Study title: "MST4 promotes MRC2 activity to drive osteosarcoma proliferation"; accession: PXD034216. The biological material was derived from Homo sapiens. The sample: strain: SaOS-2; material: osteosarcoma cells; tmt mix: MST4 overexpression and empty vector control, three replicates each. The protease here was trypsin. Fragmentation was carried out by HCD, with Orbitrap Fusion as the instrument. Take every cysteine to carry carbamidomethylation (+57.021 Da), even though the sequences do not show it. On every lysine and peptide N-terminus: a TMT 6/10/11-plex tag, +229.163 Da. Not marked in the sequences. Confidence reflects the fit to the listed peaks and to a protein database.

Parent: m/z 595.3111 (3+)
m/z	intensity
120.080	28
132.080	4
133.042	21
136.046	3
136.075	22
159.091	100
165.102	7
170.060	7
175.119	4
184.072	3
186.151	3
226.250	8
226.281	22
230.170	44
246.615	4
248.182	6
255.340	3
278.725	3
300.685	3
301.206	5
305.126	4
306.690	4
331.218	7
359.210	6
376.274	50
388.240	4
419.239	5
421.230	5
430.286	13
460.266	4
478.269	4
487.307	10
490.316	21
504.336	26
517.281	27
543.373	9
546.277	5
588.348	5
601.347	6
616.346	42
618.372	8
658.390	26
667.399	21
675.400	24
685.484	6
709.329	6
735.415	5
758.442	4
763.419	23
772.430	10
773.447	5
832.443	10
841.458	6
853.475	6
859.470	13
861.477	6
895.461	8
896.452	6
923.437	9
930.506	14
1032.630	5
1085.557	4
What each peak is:
y1 +K	376.274
y2 +N	490.316
y3 +Q	618.372
y4 +G	675.400
y5 +W	861.477
b1 +A	301.206
b2 +S	388.240
b3 +E	517.281
b4 +V	616.346
b5 +F	763.419
b6 +C	923.437
y3-NH3	601.347
Imm-F	120.080
Imm-C(cam)	133.042
Imm-W	159.091
intact tag	230.170
First choice: ASEVFCWGQNK [confident]
Elemental formula: C74[13C]8H124N18[15N]2O22S; Monoisotopic mass: 1782.9129 Da; Precursor error: -0.8 ppm; Intensity explained: 53%; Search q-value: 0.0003; Protein: Probable E3 ubiquitin-protein ligase HERC4 (HERC4, Q5GLZ8); Neutral mass: 1782.911 Da